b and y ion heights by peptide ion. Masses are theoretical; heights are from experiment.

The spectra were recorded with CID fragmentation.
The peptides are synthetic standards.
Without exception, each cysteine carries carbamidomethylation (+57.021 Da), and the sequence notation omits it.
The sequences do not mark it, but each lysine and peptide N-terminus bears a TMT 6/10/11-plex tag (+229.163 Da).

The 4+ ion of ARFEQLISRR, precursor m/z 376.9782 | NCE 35
(166.114 1) y2++
(175.119 35) y1
(209.630 4) y3++
(215.478 1) y5+++
(229.158 18) b2++
(258.164 3) y6+++
(266.172 8) y4++
(301.207 6) b1
(302.692 4) b3++
(322.714 15) y5++
(331.220 2) y2
(350.201 4) y8+++
(367.213 24) b4++
(386.743 24) y6++
(402.235 10) y9+++
(418.252 21) y3
(431.243 100) b5++
(444.265 68) b9+++
(451.264 24) y7++
(457.308 2) b2
(487.785 63) b6++
(524.799 24) y8++
(531.336 6) y4
(544.327 10) b7++
(587.843 17) b8++
(644.420 1) y5
(665.893 1) b9++
(861.478 2) b5

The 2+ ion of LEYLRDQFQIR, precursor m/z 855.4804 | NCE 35
(288.203 1) y2
(343.254 7) b1
(403.711 1) y6++
(416.262 2) y3
(472.297 13) b2
(510.290 3) b6++
(563.330 5) y4
(574.319 1) b7++
(619.836 25) y9++
(635.360 7) b3
(647.853 2) b8++
(684.357 4) y10++
(691.389 100) y5
(711.883 21) b9++
(748.444 8) b4
(768.425 24) b10++
(806.416 23) y6
(904.545 12) b5
(962.517 2) y7
(1019.572 92) b6
(1075.601 2) y8
(1147.631 3) b7
(1238.664 7) y9
(1294.699 2) b8
(1367.707 1) y10
(1422.758 5) b9
(1535.842 20) b10

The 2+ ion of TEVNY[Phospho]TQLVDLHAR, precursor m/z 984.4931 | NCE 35
(331.218 6) b1
(383.215 5) y3
(460.260 23) b2
(496.299 100) y4
(559.329 16) b3
(611.326 41) y5
(648.311 2) y10++
(673.372 15) b4
(705.332 15) y11++
(710.394 20) y6
(754.867 2) y12++
(819.388 6) y13++
(823.478 13) y7
(861.919 8) b12++
(897.437 14) b13++
(916.401 20) b5
(951.537 31) y8
(1017.449 7) b6
(1052.585 13) y9
(1145.508 14) b7
(1258.592 21) b8
(1295.614 8) y10
(1357.660 26) b9
(1409.657 19) y11
(1472.687 73) b10
(1508.726 17) y12
(1585.771 5) b11
(1637.768 6) y13
(1722.830 3) b12
(1793.867 8) b13